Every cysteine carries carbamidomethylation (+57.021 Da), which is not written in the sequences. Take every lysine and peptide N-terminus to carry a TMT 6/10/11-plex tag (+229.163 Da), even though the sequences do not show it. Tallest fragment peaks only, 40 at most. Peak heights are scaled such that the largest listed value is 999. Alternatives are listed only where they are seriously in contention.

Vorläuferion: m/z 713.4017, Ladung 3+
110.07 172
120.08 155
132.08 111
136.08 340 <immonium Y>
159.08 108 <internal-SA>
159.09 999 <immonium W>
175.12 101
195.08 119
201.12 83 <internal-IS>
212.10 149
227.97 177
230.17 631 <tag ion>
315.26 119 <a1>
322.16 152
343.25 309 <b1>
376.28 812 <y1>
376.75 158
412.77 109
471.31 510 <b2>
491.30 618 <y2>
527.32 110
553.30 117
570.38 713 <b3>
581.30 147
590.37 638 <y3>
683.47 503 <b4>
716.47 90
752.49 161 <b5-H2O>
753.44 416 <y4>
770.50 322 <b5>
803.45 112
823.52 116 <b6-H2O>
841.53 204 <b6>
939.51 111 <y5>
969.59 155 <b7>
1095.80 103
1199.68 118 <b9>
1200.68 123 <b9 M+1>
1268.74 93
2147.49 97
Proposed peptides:
1. LQVISAQTEWYVDK (confidence 99%)
Calculated mass: 2137.1825 Da; Bond coverage: 12 of 13; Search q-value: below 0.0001; Measured neutral mass: 2137.183 Da; Residues whose order the peaks leave open: T8-E9

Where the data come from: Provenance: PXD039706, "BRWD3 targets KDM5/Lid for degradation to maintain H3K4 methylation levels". organism=Drosophila melanogaster. Conditions of this sample: material: embryos; time: 18-24 h after egg laying; extract: anti-HA immunoprecipitation; mixed conditions: BRWD3-HA IP and Oregon-R control IP, 3 replicates each. The peptides come from proteins digested with trypsin. The measurements used Orbitrap Fusion as the mass spectrometer and HCD for fragmentation.